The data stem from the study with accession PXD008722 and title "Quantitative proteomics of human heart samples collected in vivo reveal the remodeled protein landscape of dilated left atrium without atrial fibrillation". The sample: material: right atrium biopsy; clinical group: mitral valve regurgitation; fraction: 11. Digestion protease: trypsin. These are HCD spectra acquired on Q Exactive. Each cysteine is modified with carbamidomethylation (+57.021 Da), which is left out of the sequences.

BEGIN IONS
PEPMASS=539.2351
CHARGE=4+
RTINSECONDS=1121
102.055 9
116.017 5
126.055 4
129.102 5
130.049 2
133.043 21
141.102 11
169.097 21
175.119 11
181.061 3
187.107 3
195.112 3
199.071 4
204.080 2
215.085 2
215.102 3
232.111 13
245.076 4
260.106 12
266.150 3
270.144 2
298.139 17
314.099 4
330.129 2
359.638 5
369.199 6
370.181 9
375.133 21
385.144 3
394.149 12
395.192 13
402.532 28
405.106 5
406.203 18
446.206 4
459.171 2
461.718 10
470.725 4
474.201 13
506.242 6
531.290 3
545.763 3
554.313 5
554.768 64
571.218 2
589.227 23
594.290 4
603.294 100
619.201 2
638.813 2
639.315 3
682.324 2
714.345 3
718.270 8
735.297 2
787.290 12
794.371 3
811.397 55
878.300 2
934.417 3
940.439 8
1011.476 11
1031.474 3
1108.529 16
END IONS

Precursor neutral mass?
A neutral mass of 2152.911 Da follows from (m/z − 1.00728) × 4.

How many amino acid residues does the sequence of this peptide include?
19 residues.

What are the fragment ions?
| m/z | ion |
|---|---|
| 175.119 | y(1) |
| 369.199 | y(3) |
| 554.313 | y(5) |
| 714.345 | y(6) |
| 811.397 | y(7) |
| 406.203 | y(7)++ |
| 940.439 | y(8) |
| 470.725 | y(8)++ |
| 1011.476 | y(9) |
| 506.242 | y(9)++ |
| 1108.529 | y(10) |
| 554.768 | y(10)++ |
| 370.181 | y(10)+++ |
| 603.294 | y(11)++ |
| 402.532 | y(11)+++ |
| 638.813 | y(12)++ |
| 260.106 | b(2) |
| 375.133 | b(3) |
| 474.201 | b(4) |
| 589.227 | b(5) |
| 718.270 | b(6) |
| 878.300 | b(7) |
| 794.371 | y(7)-NH3 |
| 461.718 | y(8)-H2O++ |
| 545.763 | y(10)-H2O++ |
| 594.290 | y(11)-H2O++ |
| 571.218 | b(5)-H2O |
| 133.043 | a(1) |
| 232.111 | a(2) |
| 446.206 | a(4) |
| 141.102 | internal AP-CO |
| 169.097 | internal AP |
| 187.107 | internal VD-CO |
| 195.112 | internal PP |
| 215.102 | internal VD |
| 245.076 | internal DE |
| 266.150 | internal APP |
| 298.139 | internal PAE |
| 330.129 | internal DVD |
| 395.192 | internal PPAE |
| 405.106 | internal DEC |
| 459.171 | internal DVDE |
| 102.055 | imm E |
| 639.315 | y(12)++ isotope |

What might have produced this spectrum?
CVDVDECAPPAEPCGKGHR (prob. 0.99)

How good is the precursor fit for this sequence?
The theoretical value, m/z 539.2345, yields a relative error of +1.1 ppm.

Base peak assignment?
You are looking at y(11)++ at m/z 603.294, which corresponds to the last 11 residues (PPAEPCGKGHR), charge 2+.

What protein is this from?
Fibulin-1 (FBLN1, P23142), residues 354 to 372.